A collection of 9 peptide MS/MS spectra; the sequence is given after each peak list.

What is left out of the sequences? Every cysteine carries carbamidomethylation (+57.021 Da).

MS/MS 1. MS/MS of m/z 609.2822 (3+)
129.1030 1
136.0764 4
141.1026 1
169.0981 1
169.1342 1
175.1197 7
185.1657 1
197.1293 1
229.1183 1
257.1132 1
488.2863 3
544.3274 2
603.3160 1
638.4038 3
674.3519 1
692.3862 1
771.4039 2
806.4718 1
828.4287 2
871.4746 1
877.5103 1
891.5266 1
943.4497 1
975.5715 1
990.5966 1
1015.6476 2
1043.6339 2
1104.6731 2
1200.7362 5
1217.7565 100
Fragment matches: 136.08 Imm-Y, 175.12 y1, 488.29 y4, 603.32 y5, 674.35 y6, 771.40 y7, 828.43 y8, 943.45 y9
Rank 1: EAGAYEVYDGPADLAER (probable)
Calculated monoisotopic mass: 1824.8166 Da
Backbone bonds with an ion: 7 of 16
Residues whose order the peaks leave open: E1-Y8, L14-E16

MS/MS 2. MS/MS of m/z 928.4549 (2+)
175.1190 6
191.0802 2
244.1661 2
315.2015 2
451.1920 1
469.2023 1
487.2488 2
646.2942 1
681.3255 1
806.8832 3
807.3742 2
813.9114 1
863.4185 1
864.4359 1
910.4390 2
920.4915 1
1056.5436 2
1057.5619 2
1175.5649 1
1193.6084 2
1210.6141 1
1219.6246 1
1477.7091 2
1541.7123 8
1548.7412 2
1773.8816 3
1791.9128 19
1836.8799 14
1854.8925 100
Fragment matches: 244.17 y2, 315.20 y3, 487.25 y5, 646.29 b5, 681.33 y7, 806.88 b15^2, 1056.54 y10, 1210.61 y12, 1477.71 b14-64, 1541.71 b14, 1548.74 b15-64
Rank 1: RENM(ox)VPGVIYGHGDAPK (probable)
Calculated monoisotopic mass: 1854.9047 Da
Backbone bonds with an ion: 6 of 16
Residues whose order the peaks leave open: R1-V5, P6-G7, V8-Y10, G11-H12, G13-D14, P16-K17

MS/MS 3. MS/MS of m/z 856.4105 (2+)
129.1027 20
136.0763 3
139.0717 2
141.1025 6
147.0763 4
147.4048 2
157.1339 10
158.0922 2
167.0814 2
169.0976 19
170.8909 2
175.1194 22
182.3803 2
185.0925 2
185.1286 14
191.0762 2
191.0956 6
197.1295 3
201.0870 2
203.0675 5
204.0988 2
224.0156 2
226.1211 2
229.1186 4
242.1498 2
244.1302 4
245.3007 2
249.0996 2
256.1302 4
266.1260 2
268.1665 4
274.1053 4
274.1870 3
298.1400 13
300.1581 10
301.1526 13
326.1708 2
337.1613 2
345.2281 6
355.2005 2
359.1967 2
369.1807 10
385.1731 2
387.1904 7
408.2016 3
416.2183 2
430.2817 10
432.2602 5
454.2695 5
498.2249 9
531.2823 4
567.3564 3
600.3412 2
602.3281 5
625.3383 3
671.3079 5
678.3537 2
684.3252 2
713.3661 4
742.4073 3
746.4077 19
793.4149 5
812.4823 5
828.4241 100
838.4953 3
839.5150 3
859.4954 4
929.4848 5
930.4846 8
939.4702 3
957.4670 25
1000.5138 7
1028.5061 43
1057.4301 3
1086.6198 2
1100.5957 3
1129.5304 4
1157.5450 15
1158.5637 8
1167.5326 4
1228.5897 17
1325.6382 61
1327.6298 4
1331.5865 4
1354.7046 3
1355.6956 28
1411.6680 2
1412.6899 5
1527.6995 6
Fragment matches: 141.10 int PA-28, 157.13 a2, 158.09 y1-17, 167.08 int SP-18, 169.10 int PA, 175.12 y1, 185.09 int SP, 185.13 b2, 201.09 int AE, 203.07 int DS, 256.13 int SPA, 274.11 int ADS, 274.19 y2, 298.14 int PAE, 300.16 b3, 345.23 y3, 359.20 a4, 369.18 b4-18, 385.17 int SPAE, 387.19 b4, 498.22 int PAEAE, 602.33 y5, 684.33 b7, 713.37 y6-18, 828.42 y7, 939.47 y8-18, 957.47 y8, 1028.51 y9, 1157.55 y10, 1228.59 y11, 1325.64 y12, 1412.69 y13, 1527.70 y14
Rank 1: LADSPAEAEPEQEAVR (confident)
Calculated monoisotopic mass: 1710.8061 Da
Backbone bonds with an ion: 12 of 15
Residues whose order the peaks leave open: L1-A2, P10-E11, Q12-E13

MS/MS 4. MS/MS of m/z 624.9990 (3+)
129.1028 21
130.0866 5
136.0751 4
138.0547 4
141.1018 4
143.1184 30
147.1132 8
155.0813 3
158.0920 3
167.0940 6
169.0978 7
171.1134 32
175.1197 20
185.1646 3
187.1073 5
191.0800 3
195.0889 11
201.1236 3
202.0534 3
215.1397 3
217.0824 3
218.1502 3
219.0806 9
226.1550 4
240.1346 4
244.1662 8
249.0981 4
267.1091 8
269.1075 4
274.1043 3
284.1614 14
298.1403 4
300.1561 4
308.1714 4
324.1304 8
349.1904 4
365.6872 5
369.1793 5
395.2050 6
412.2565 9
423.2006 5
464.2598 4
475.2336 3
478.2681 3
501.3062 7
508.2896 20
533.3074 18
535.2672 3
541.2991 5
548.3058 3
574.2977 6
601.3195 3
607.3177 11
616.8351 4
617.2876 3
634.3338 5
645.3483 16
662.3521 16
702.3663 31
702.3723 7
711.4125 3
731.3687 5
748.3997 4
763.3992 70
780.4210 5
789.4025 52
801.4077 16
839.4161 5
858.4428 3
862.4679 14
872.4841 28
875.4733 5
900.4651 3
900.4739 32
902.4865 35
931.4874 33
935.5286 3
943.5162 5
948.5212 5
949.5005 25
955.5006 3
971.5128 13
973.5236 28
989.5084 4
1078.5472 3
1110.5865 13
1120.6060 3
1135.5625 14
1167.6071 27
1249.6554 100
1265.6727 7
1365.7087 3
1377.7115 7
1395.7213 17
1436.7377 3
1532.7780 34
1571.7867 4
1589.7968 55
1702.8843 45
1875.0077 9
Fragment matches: 136.08 Imm-Y, 143.12 a2, 158.09 y1-17, 167.09 int GH-28, 171.11 b2, 175.12 y1, 195.09 int GH, 201.12 int LS, 249.10 int HE-18, 267.11 int HE, 308.17 int IGH, 324.13 int GHE, 395.21 y7^2, 423.20 int GHEV, 508.29 y4, 601.32 y17^3, 607.32 b6, 645.35 y5, 702.37 y6, 789.40 y7, 900.47 b9, 902.49 y8, 943.52 a10, 971.51 b10, 973.52 y9, 1110.59 y10, 1167.61 y11, 1249.66 y12-17, 1365.71 b14, 1377.71 y13-18, 1395.72 y13, 1436.74 b15, 1532.78 y14, 1571.79 y15-18, 1589.80 y15, 1702.88 y16
Rank 1: AVIGHEVGHALSGHAVYR (confident)
Calculated monoisotopic mass: 1871.9755 Da
Backbone bonds with an ion: 16 of 17
Residues whose order the peaks leave open: V16-Y17

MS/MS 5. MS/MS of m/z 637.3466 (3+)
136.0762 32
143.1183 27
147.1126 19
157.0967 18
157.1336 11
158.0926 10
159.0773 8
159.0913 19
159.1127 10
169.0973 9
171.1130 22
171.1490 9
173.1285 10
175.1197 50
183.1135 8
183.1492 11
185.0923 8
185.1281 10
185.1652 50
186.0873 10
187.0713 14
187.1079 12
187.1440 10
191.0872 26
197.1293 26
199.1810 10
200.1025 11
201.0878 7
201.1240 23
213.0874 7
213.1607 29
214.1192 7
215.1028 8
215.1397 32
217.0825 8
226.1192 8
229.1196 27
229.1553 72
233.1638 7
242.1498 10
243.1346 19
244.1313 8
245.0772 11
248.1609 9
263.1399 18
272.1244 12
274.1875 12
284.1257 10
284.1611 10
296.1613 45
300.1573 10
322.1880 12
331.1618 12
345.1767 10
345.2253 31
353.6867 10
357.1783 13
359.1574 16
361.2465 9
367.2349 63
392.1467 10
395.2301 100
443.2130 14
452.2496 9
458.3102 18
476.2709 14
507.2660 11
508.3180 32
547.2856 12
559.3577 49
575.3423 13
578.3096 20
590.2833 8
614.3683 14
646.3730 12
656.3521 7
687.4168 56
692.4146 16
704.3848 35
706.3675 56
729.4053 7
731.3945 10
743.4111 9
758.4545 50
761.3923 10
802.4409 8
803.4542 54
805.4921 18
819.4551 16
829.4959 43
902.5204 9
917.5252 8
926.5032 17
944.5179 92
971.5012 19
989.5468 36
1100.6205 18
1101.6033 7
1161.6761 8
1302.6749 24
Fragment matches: 147.11 y1, 157.13 a2, 185.13 b2, 248.16 y2, 322.19 b3, 345.18 b7-17^2, 353.69 b7^2, 361.25 y3, 476.27 y4, 507.27 b5, 575.34 y5, 578.31 b6, 704.38 y6, 706.37 b7, 803.45 y7, 819.46 b8, 902.52 y8, 989.55 y9
Rank 1: ALHGQAQLTSVVEVDITK at M+1 (probable)
Calculated monoisotopic mass: 1908.0316 Da
Backbone bonds with an ion: 15 of 17
Residues whose order the peaks leave open: A1-L2, G4-Q5

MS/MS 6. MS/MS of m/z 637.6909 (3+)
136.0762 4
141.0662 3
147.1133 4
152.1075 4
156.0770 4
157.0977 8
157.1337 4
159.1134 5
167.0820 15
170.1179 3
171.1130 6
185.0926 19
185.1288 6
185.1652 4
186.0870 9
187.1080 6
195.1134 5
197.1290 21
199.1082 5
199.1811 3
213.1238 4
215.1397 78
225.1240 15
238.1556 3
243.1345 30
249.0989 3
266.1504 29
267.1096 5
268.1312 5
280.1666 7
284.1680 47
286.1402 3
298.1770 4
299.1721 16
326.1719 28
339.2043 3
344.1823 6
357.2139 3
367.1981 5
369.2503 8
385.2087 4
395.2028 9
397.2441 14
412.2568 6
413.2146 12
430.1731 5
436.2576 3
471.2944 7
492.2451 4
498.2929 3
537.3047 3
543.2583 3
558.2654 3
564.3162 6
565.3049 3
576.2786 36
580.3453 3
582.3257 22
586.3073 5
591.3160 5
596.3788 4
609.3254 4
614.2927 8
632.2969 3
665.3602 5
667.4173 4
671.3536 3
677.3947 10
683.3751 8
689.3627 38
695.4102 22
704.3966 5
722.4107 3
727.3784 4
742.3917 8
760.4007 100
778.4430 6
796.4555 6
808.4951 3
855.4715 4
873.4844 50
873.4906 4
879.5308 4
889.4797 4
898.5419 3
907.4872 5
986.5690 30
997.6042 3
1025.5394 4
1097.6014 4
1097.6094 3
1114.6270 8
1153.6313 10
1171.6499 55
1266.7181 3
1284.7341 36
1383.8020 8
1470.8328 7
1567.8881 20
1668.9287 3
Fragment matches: 136.08 Imm-Y, 147.11 y1, 157.10 int PS-28, 157.13 int IA-28, 159.11 int SV-28, 167.08 int PS-18, 171.11 int LG, 185.09 int PS, 185.13 int IA, 186.09 int GQ, 187.11 int SV, 199.11 int TP, 215.14 a2, 225.12 b2-18, 243.13 b2, 249.10 int EH-18, 267.11 int EH, 268.13 int TPS-18, 286.14 int TPS, 299.17 int LGQ, 326.17 b3-18, 344.18 b3, 357.21 int SVLG, 385.21 int TPSV, 395.20 y3-18, 397.24 int PSVL, 412.26 int LGQL, 413.21 y3, 430.17 int YEH, 543.26 int LYEH, 558.27 y4-18, 576.28 y4, 582.33 int PSVLGQ, 609.33 b6-18, 671.35 y5-18, 689.36 y5, 722.41 b7-18, 742.39 y6-18, 760.40 y6, 855.47 y7-18, 873.48 y7, 907.49 b9-18, 986.57 y8, 1097.60 y9-17, 1114.63 y9, 1153.63 y10-18, 1171.65 y10, 1266.72 y11-18, 1284.73 y11, 1383.80 y12, 1470.83 y13, 1567.89 y14, 1668.93 y15
Rank 1: ELTPSVLGQLIALYEHK (confident)
Calculated monoisotopic mass: 1910.0513 Da
Backbone bonds with an ion: 14 of 16
Residues whose order the peaks leave open: E1-L2, E15-H16

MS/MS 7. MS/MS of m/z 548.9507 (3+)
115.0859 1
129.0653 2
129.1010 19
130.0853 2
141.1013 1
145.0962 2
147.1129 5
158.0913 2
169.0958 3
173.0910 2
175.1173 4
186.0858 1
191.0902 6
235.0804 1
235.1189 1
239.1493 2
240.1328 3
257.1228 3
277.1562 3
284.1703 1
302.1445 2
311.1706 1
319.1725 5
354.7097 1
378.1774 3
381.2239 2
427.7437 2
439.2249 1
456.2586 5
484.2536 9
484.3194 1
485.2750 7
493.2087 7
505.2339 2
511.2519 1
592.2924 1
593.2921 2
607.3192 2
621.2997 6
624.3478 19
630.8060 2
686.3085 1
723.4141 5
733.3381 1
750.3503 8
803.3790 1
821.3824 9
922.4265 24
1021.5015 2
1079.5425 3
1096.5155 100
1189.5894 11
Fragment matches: 129.10 y1-18, 130.09 y1-17, 147.11 y1, 239.15 b2-18, 240.13 b2-17, 257.12 int QGA, 277.16 b6^2, 302.14 y5-18^2, 311.17 int AAPA, 378.18 y3, 439.22 b5-17, 456.26 b5, 493.21 y4, 511.25 y9^2, 607.32 b7-17, 621.30 y5, 624.35 b7, 630.81 y12^2, 723.41 b8, 750.35 y6, 803.38 y7-18, 821.38 y7, 922.43 y8, 1021.50 y9, 1189.59 y11
Rank 1: KQGAAPAVTAEKDCAK (confident)
Calculated monoisotopic mass: 1643.8301 Da
Backbone bonds with an ion: 11 of 15
Residues whose order the peaks leave open: K1-A4, C14-A15

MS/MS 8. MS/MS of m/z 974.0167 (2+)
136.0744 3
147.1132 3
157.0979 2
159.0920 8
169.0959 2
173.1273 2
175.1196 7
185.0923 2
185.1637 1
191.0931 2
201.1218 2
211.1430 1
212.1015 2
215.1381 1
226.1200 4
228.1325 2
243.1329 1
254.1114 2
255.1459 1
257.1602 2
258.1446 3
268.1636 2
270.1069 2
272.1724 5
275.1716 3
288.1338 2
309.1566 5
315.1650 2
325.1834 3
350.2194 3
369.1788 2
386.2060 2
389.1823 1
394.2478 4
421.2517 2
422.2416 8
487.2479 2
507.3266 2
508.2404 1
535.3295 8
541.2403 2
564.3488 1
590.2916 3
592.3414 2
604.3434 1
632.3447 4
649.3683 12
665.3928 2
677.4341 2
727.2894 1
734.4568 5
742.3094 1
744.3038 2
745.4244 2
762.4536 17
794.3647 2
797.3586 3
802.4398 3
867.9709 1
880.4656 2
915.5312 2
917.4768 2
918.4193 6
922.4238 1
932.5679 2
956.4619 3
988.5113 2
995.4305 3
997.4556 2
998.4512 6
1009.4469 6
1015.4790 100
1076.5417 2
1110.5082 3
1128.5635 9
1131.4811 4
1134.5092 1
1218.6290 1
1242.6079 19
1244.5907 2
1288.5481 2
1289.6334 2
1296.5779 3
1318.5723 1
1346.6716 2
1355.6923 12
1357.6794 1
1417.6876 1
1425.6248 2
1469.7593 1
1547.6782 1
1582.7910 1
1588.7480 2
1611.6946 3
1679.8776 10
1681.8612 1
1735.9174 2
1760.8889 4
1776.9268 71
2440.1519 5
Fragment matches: 175.12 y1, 211.14 int LP, 212.10 int PN, 228.13 int NL, 255.15 y2-17, 268.16 b3, 272.17 y2, 309.16 int PPN, 422.24 int LPPN, 508.24 y9^2, 564.35 a6, 592.34 b6, 649.37 int PPNLLN, 802.44 b8-17, 880.47 y16-17^2, 915.53 b9-17, 918.42 y8, 932.57 b9, 998.45 y9-17, 1015.48 y9, 1128.56 y10, 1242.61 y11, 1355.69 y12, 1679.88 y15, 1776.93 y16
Rank 1: GLPPNLLNIPPGCAFNPR (confident)
Calculated monoisotopic mass: 1946.0196 Da
Backbone bonds with an ion: 9 of 17
Residues whose order the peaks leave open: G1-L2, P4-L6, P11-N16

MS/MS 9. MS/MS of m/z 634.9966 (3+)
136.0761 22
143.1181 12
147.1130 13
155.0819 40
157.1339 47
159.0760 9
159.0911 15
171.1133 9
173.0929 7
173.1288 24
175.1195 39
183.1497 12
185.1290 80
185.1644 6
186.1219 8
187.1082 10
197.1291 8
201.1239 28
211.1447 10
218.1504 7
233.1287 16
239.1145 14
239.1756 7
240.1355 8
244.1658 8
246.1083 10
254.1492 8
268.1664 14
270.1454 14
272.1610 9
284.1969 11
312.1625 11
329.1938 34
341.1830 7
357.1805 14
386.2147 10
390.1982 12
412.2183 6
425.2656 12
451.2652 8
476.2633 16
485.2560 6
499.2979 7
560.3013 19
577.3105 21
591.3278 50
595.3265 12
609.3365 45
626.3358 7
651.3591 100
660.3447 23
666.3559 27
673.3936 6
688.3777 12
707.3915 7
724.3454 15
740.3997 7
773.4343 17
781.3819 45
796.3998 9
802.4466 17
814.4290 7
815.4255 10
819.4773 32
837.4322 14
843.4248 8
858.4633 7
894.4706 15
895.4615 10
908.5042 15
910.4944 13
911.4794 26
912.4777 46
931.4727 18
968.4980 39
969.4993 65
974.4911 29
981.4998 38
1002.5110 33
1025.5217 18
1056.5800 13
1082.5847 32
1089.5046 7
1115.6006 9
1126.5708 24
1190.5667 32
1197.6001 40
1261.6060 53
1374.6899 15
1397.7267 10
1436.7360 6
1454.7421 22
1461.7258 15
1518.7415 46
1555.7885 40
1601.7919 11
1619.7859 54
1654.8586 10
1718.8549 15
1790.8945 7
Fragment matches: 157.13 a2, 175.12 y1, 185.13 b2, 246.11 int TGS, 254.15 int AVT-18, 272.16 int AVT, 284.20 b3, 329.19 y3, 476.26 y4, 577.31 y5, 660.34 y6-64, 724.35 y6, 773.43 y7-64, 837.43 y7, 910.49 y8-64, 911.48 b10-18, 974.49 y8, 1025.52 y9-64, 1126.57 y10-64, 1190.57 y10, 1197.60 y11-64, 1261.61 y11, 1374.69 y12, 1397.73 y13-64, 1454.74 y14-64, 1461.73 y13, 1518.74 y14, 1555.79 y15-64, 1601.79 y15-18, 1619.79 y15, 1654.86 y16-64, 1718.85 y16
Rank 1: IAVTGSIATDHLM(ox)TFPGR (confident)
Calculated monoisotopic mass: 1901.9669 Da
Backbone bonds with an ion: 14 of 17
Residues whose order the peaks leave open: I1-A2, T9-D10, P16-G17

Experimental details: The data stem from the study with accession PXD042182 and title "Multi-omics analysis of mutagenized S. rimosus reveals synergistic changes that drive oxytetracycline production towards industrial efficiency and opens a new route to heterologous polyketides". This one is from Streptomyces rimosus subsp. rimosus. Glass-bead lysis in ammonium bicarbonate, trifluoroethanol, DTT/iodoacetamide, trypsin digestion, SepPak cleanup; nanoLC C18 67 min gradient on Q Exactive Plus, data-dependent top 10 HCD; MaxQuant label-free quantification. The peptides come from proteins digested with trypsin. Note that fragments of known charge are reported as if singly charged.